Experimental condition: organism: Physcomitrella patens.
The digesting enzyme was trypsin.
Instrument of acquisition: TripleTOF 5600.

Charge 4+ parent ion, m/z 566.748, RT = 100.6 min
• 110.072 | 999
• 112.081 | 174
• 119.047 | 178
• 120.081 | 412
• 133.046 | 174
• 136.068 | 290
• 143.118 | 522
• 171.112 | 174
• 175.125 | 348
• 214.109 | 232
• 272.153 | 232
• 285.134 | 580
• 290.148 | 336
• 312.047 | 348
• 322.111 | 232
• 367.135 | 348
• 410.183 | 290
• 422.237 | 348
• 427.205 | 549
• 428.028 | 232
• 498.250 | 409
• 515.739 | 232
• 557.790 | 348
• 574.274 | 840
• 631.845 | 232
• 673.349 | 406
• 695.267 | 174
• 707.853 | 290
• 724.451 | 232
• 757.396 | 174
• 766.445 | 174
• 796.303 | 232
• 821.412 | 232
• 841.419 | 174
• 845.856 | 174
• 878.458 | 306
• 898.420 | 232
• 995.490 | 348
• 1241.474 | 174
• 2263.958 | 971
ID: DNHQEAC[Carbamidomethyl]NYHPGPAVFHDR, 90%
PTMs: carbamidomethylation on C7
Elemental formula: C96H134N32O31S
Monoisotopic mass: 2262.9613 Da
Matched intensity: 65%
Bonds covered: 8 of 18
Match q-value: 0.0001
Neutral mass: 2262.963 Da
Residues the ladder does not order: D1-H3, Q4-A6, C7-H10, P11-G12, P13-A14, D18-R19
Peak annotations: 110.072 [imm. H] | 120.081 [imm. F] | 143.118 [AV-CO internal] | 171.112 [AV internal] | 214.109 [y3^2] | 285.134 [FH internal] | 290.148 [y2] | 367.135 [b3] | 410.183 [y3-NH3] | 422.237 [PGPAV internal] | 427.205 [y3] | 498.250 [y9^2] | 557.790 [y10-H2O^2] | 574.274 [y4] | 673.349 [y5] | 695.267 [b6] | 841.419 [y7] | 845.856 [b15^2] | 995.490 [y9] | 2263.958 [prec]